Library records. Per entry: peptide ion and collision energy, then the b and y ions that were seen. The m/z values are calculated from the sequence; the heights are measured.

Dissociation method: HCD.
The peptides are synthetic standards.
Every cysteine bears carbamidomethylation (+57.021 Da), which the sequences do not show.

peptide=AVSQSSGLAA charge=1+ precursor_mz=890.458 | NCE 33
171.1128 (100) "b2"
258.1448 (72) "b3"
386.2034 (39) "b4"
473.2354 (65) "b5"
560.2675 (39) "b6"
617.2889 (37) "b7"
730.3730 (39) "b8"

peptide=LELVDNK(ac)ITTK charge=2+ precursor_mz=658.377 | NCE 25
147.1128 (4) "y1"
243.1339 (97) "b2"
248.1605 (8) "y2"
349.2082 (26) "y3"
356.2180 (55) "b3"
431.2375 (1) "y7++"
455.2864 (14) "b4"
462.2922 (10) "y4"
480.7717 (4) "y8++"
537.3137 (57) "y9++"
570.3134 (5) "b5"
601.8350 (7) "y10++"
632.3978 (7) "y5"
684.3563 (2) "b6"
746.4407 (17) "y6"
854.4618 (5) "b7"
861.4677 (100) "y7"
960.5360 (70) "y8"
967.5459 (5) "b8"
1068.5935 (1) "b9"
1073.6201 (70) "y9"
1202.6627 (6) "y10"

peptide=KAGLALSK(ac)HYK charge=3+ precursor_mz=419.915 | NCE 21
147.1128 (7) "y1"
200.1394 (1) "b2"
224.1212 (3) "y3++"
309.1739 (3) "y4++"
310.1761 (16) "y2"
352.6899 (16) "y5++"
370.2449 (5) "b4"
409.2320 (13) "y6++"
441.2820 (31) "b5"
444.7505 (10) "y7++"
447.2350 (10) "y3"
474.7849 (11) "b9++"
501.2926 (7) "y8++"
529.8033 (34) "y9++"
554.3661 (8) "b6"
556.3166 (9) "b10++"
565.3218 (100) "y10++"
617.3406 (13) "y4"
641.3981 (3) "b7"
704.3726 (49) "y5"
811.5036 (4) "b8"
817.4567 (14) "y6"
888.4938 (7) "y7"

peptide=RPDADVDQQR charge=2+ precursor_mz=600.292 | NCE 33
175.1190 (25) "y1"
254.1611 (30) "b2"
303.1775 (3) "y2"
369.1881 (59) "b3"
385.1774 (3) "b7++"
431.2361 (100) "y3"
440.2252 (3) "b4"
449.2067 (4) "b8++"
513.2360 (2) "b9++"
522.2413 (9) "y9++"
546.2631 (5) "y4"
555.2521 (45) "b5"
645.3315 (51) "y5"
654.3206 (13) "b6"
760.3584 (5) "y6"
769.3475 (83) "b7"
831.3955 (54) "y7"
897.4061 (12) "b8"
946.4225 (23) "y8"
1025.4647 (11) "b9"
1043.4752 (31) "y9"

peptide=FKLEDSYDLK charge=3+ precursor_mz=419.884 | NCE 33
147.1128 (100) "y1"
259.6523 (3) "b4++"
260.1969 (89) "y2"
269.6472 (4) "y4++"
276.1707 (20) "b2"
317.1658 (4) "b5++"
375.2238 (68) "y3"
389.2547 (14) "b3"
518.2973 (9) "b4"
538.2871 (36) "y4"
555.7875 (7) "y9++"
625.3192 (19) "y5"
633.3243 (9) "b5"
720.3563 (6) "b6"
740.3461 (9) "y6"
869.3887 (6) "y7"
982.4728 (4) "y8"

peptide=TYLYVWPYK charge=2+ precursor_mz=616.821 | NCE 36
147.1128 (11) "y1"
265.1183 (45) "b2"
310.1761 (17) "y2"
378.2024 (7) "b3"
407.2289 (100) "y3"
593.3082 (28) "y4"
692.3766 (7) "y5"
855.4399 (12) "y6"
968.5240 (11) "y7"